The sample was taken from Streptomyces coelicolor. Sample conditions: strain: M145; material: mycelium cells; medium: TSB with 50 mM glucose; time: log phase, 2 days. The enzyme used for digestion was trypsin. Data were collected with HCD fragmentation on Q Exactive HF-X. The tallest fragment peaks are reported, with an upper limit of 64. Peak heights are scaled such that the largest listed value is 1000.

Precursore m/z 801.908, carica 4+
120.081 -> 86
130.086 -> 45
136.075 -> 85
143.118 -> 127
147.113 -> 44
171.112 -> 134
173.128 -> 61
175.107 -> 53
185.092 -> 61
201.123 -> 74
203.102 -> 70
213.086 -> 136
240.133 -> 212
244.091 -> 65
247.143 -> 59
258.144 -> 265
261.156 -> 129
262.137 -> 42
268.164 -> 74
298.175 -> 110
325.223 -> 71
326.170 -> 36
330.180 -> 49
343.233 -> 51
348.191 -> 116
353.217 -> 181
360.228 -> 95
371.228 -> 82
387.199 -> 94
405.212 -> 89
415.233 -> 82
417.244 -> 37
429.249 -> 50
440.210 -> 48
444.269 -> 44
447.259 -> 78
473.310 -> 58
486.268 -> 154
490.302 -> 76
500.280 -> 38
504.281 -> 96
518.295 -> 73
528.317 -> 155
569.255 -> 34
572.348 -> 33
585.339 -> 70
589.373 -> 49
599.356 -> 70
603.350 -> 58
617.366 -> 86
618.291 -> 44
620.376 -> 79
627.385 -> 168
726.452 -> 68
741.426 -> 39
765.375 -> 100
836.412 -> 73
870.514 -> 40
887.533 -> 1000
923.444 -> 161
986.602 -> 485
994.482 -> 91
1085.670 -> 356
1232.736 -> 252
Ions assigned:
147.113 y1 +K
262.137 y2 +D
765.375 y6
836.412 y7 +A
923.444 y8 +S
994.482 y9 +A
203.102 b2 +TT
130.086 y1-NH3
185.092 b2-H2O
298.175 b3-H2O
175.107 a2
120.081 imm. F
136.075 imm. Y
Interpretation: TTLTAAITK(+43.01)VLHDAYPDINEASAFDQIDK, 0.35
Precursor neutral mass: 3203.603 Da